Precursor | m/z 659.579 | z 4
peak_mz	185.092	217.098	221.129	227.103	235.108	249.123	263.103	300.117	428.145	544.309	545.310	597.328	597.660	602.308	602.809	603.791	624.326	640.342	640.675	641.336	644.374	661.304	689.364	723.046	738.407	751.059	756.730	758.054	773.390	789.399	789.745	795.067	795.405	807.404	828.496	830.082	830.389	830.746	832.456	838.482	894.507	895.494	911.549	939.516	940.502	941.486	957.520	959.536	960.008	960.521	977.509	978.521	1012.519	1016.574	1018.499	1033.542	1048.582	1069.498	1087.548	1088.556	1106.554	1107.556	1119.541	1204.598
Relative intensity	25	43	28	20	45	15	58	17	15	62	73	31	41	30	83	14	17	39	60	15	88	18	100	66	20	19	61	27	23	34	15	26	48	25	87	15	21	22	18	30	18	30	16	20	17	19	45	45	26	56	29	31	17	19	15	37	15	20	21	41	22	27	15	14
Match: FDTTFESARPTQTH[+57.0215]MALVQLER [very weak, 25%]; or FDTTFE[+57.0215]SARPTQTHMALVQLER [very weak, 5%]; or another sequence or form [moderate, 70%]
Measured neutral mass: 2634.287 Da
Annotation for the leading candidate: 644.374 y5; 828.496 y7; 545.310 y4; 263.103 b2; 959.536 y8; 235.108 a2; 758.054 y19+++; 1012.519 y17++; 830.082 y21+++

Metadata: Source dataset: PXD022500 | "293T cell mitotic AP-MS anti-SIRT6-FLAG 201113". The sample analysed here came from Homo sapiens. Conditions of this sample: strain: HEK293T; material: cells; treatment: paclitaxel (mitotic arrest); time: mitosis; medium: DMEM with 10% fetal bovine serum; extract: anti-FLAG immunoprecipitation, in-gel digest. Proteolysis was carried out with trypsin. Spectra were recorded on Q Exactive HF using HCD fragmentation.